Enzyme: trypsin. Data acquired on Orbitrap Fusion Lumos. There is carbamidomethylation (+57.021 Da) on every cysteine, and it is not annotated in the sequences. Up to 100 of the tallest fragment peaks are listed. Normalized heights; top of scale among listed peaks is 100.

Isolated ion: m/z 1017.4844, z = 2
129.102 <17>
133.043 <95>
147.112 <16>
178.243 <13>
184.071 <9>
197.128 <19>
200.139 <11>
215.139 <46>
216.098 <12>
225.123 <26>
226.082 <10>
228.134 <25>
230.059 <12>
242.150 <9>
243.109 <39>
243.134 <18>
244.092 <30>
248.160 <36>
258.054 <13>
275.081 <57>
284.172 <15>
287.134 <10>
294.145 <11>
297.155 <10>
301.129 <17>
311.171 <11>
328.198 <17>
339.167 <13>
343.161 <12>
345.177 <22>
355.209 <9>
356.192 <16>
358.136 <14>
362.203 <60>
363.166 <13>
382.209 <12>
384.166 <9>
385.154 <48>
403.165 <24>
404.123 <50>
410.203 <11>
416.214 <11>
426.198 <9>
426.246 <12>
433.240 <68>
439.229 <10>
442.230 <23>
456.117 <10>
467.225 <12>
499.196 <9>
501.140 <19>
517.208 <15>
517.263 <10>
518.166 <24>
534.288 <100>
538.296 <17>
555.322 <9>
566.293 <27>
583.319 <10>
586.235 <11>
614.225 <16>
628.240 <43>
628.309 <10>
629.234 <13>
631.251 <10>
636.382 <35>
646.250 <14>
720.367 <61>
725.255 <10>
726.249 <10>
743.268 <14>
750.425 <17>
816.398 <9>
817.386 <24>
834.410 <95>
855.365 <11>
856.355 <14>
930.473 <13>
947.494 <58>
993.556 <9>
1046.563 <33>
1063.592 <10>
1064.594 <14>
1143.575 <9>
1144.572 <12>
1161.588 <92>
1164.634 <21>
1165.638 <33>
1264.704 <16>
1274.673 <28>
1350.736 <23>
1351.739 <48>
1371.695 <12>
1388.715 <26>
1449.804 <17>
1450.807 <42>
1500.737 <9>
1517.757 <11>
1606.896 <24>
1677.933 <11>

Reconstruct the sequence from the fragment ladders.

The neutral mass of the precursor (m/z 1017.4844, 2+) is 2032.954 Da.

Start at 19.018 (water plus a proton) and follow the y series from the C-terminus:
y1 147.112: +128.094 = K
y2 248.160: +101.048 = T
y3 362.203: +114.043 = N
y4 433.240: +71.037 = A
y5 534.288: +101.048 = T
y6 720.367: +186.079 = W
y7 834.410: +114.043 = N
y8 947.494: +113.084 = L/I
y9 1046.563: +99.069 = V
y10 1161.588: +115.025 = D
y11 1274.673: +113.085 = L/I
y12 1388.715: +114.042 = N
y13 1517.757: +129.042 = E
Spacing between the final y ion and MH+: 516.20 = residues not identified by this step

b series (read from the N-terminus; start 1.007, a proton):
b2 243.134: +242.127 = a gap (could be E + L/I, or K + N, in either order)
b3 403.165: +160.031 = C(+57.02)
b4 517.208: +114.043 = N
b5 646.250: +129.042 = E

Partial sequence: {242.127}CNENLDVLNWTANTK. Each L may be isoleucine.

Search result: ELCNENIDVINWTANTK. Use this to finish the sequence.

242.127: EL, 242.127 by calculation
Calculated mass 2032.952 Da; observed 2032.954 Da.

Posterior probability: 99%
What each peak is: y1 (147.112); y2 (248.160); y3 (362.203); y4 (433.240); y5 (534.288); y6 (720.367); y7 (834.410); y8 (947.494); y9 (1046.563); y10 (1161.588); y11 (1274.673); y12 (1388.715); y13 (1517.757); y14^2+ (816.398); b2 (243.134); b3 (403.165); b4 (517.208); b5 (646.250); y1-H2O (129.102); y3-NH3 (345.177); y4-NH3 (416.214); y5-NH3 (517.263); y7-NH3 (817.386); y8-NH3 (930.473); y10-H2O (1143.575); y10-NH3 (1144.572); y12-NH3 (1371.695); y13-NH3 (1500.737); b2-H2O (225.123); b3-H2O (385.154); b4-H2O (499.196); b5-H2O (628.240); b6-NH3 (743.268); b7-H2O (855.365); b7-NH3 (856.355); a2 (215.139); internal NI-CO (200.139); internal NT (216.098); internal NE-H2O (226.082); internal NI (228.134); internal NE (244.092); internal CN (275.081); internal TAN (287.134); internal NW (301.129); internal NID (343.161); internal NEN (358.136); internal CNE (404.123); internal NIDV (442.230); internal CNEN (518.166); immonium C(cam) (133.043)